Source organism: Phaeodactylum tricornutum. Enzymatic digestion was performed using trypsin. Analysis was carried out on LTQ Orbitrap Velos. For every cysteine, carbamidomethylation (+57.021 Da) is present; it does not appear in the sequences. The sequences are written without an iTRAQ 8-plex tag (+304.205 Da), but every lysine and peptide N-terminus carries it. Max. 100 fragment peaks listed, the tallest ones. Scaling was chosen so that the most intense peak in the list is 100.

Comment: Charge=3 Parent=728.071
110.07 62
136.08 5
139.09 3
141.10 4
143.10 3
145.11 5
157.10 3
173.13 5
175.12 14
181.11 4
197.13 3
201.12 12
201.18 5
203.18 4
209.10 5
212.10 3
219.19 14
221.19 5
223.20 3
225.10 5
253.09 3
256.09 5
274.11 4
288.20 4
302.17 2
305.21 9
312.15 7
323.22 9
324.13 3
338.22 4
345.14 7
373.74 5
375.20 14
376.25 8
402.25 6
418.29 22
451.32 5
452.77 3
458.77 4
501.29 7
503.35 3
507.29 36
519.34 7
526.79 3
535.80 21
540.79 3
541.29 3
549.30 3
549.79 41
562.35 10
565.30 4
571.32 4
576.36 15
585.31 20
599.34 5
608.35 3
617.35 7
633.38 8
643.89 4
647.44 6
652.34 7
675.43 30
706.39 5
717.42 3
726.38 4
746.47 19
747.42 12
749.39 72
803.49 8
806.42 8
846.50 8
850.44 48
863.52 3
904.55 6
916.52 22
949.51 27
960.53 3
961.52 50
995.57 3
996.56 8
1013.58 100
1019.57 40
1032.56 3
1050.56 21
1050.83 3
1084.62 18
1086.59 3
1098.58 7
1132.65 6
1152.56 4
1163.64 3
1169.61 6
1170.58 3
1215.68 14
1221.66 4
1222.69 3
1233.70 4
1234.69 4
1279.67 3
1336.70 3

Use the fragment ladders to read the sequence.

The 3+ precursor ion, m/z 728.071, has neutral mass 2181.191 Da.

y series, read from the C-terminus, starting from water plus a proton (19.018):
y1 175.12: +156.10 = R
y2 288.20: +113.08 = L/I
y3 402.25: +114.05 = N
y4 565.30: +163.05 = Y
y5 652.34: +87.04 = S
y6 749.39: +97.05 = P
y7 850.44: +101.05 = T
y8 949.51: +99.07 = V
y9 1050.56: +101.05 = T
y10 1163.64: +113.08 = L/I
Remainder from the last y ion to MH+: 1018.56 = a gap that this step does not resolve

b ladder, read from the N-terminal end, beginning with a proton (1.007):
b1 418.29: +417.28 = L/I with the terminal +304.21
b2 519.34: +101.05 = T
b3 576.36: +57.02 = G
b4 675.43: +99.07 = V
b5 746.47: +71.04 = A
b6 803.49: +57.02 = G
b7 904.55: +101.06 = T
b8 1019.57: +115.02 = D
b9 1132.65: +113.08 = L/I
b10 1233.70: +101.05 = T

The assignment is ITGVAGTDLTVTPSYNLR, and calculation gives its mass as 2181.195 Da. The mass differences alone cannot distinguish L from I.

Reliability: very strong, 99%
Labelled peaks:
ion	m/z
y(1) +R	175.12
y(2) +L	288.20
y(3) +N	402.25
y(4) +Y	565.30
y(5) +S	652.34
y(6) +P	749.39
y(6)++	375.20
y(7) +T	850.44
y(8) +V	949.51
y(9) +T	1050.56
y(10) +L	1163.64
b(1) +I	418.29
b(2) +T	519.34
b(3) +G	576.36
b(4) +V	675.43
b(5) +A	746.47
b(6) +G	803.49
b(7) +T	904.55
b(8) +D	1019.57
b(9) +L	1132.65
b(10) +T	1233.70
b(10)-H2O	1215.68
a(4)	647.44
internal GTD-H2O	256.09
internal GTD	274.11
internal AGTD	345.14
imm Y	136.08
tag ion	305.21